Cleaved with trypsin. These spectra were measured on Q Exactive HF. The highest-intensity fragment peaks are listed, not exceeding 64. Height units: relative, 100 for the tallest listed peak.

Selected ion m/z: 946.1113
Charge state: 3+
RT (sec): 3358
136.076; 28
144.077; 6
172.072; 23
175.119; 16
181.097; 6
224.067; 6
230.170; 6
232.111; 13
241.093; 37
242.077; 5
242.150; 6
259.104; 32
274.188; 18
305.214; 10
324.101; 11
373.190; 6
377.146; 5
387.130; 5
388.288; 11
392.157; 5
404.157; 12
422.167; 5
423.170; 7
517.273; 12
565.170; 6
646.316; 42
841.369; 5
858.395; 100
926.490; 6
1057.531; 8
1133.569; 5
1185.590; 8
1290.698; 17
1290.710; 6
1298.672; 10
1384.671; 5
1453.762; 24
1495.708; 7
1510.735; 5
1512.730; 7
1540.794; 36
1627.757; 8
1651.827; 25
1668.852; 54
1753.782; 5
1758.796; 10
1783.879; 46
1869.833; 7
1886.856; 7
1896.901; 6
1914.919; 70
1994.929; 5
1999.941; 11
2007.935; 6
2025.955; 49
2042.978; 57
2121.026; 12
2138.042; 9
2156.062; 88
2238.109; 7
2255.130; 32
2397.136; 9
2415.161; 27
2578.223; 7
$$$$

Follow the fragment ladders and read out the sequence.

The precursor at m/z 946.1113, charge 3+, has a neutral mass of 2835.312 Da.

The y ions, taken from the C-terminus, build up from water plus a proton (19.018):
y1 175.119: +156.101 = R
y2 274.188: +99.069 = V
y4 517.273: +243.085 = a gap that could be D + Q, or E + N, or G + W
y5 646.316: +129.043 = E
y7 858.395: +212.079 = a gap that could be D + P
y8 1290.698: +432.303 = K(+304.21)
y9 1453.762: +163.064 = Y
y10 1540.794: +87.032 = S
y11 1668.852: +128.058 = Q
y12 1783.879: +115.027 = D
y13 1914.919: +131.040 = M
y14 2042.978: +128.059 = Q
y15 2156.062: +113.084 = L/I
y16 2255.130: +99.068 = V
y17 2415.161: +160.031 = C(+57.02)
y18 2578.223: +163.062 = Y
How far from the last y ion to MH+? 258.10 = maybe E + E

b ladder, read from the N-terminal end, beginning with a proton (1.007):
b2 172.072: +171.065 = a gap that could be G + N
b3 259.104: +87.032 = S
b4 422.167: +163.063 = Y

These singly charged ions give only part of the sequence: [171.065]SYC(cam)VLQMDQSYK(tmtpro)[212.079]E[243.085]VR. Mass does not tell L from I, so L stands for either.

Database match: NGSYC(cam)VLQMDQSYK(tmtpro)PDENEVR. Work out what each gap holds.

NG weighs 171.064, for the gap of 171.065.
PD weighs 212.080, for the gap of 212.079.
NE weighs 243.086, for the gap of 243.085.
The peptide's calculated mass is 2835.313 Da.

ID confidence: very strong
Assignments: 858.40 is y7 | 2156.06 is y15 | 1914.92 is y13 | 2042.98 is y14 | 1668.85 is y11 | 2025.96 is y14-NH3 | 1783.88 is y12 | 646.32 is y5 | 241.09 is b3-H2O | 1540.79 is y10 | 259.10 is b3 | 2255.13 is y16 | 136.08 is immonium Y | 2415.16 is y17 | 1651.83 is y11-NH3 | 1453.76 is y9 | 172.07 is b2 | 274.19 is y2 | 1290.70 is y8 | 175.12 is y1 | 404.16 is b4-H2O | 517.27 is y4 | 324.10 is int YC(cam) | 305.21 is cleaved tag | 2138.04 is y15-H2O | 2397.14 is y17-H2O | 423.17 is int YC(cam)V | 2238.11 is y16-NH3 | 2578.22 is y18 | 242.15 is int LQ | 565.17 is b5-NH3 | 373.19 is int C(cam)VL | 144.08 is a2 | 1896.90 is y13-H2O | 841.37 is y7-NH3 | 422.17 is b4 | 242.08 is b3-NH3